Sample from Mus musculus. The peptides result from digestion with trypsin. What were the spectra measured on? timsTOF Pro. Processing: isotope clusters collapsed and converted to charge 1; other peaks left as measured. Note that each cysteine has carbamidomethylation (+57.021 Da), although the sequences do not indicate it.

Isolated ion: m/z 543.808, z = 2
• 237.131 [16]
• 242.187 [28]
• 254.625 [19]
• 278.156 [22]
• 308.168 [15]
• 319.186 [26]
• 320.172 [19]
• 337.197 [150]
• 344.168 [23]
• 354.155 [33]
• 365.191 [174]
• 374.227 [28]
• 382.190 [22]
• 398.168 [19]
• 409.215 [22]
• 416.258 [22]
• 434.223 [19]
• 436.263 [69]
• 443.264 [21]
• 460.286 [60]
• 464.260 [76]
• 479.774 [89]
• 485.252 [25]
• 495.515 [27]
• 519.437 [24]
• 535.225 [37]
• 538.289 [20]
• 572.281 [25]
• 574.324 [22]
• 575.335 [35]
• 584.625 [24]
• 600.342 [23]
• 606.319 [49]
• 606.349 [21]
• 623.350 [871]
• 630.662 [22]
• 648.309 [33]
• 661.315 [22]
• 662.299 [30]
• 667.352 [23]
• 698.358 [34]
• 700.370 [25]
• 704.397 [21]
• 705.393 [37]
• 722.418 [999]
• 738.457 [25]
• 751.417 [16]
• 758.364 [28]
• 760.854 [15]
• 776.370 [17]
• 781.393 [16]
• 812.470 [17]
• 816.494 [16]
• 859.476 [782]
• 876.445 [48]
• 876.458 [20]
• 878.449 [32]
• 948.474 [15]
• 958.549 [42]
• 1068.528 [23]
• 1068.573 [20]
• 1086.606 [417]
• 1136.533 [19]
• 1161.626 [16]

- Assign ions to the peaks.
  460.286 (y(4)) | 623.350 (y(5)) | 722.418 (y(6)) | 859.476 (y(7)) | 958.549 (y(8)) | 479.774 (y(8)++) | 365.191 (b(4)) | 464.260 (b(5)) | 698.358 (b(7)) | 443.264 (y(4)-NH3) | 606.319 (y(5)-NH3) | 705.393 (y(6)-NH3) | 781.393 (b(8)-H2O) | 337.197 (a(4)) | 436.263 (a(5)) | 1086.606 (prec) | 308.168 (internal AVH)

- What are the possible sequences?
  {"GAVHVYATIR": "99%"}

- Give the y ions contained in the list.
  y4, y5, y6, y7 and y8.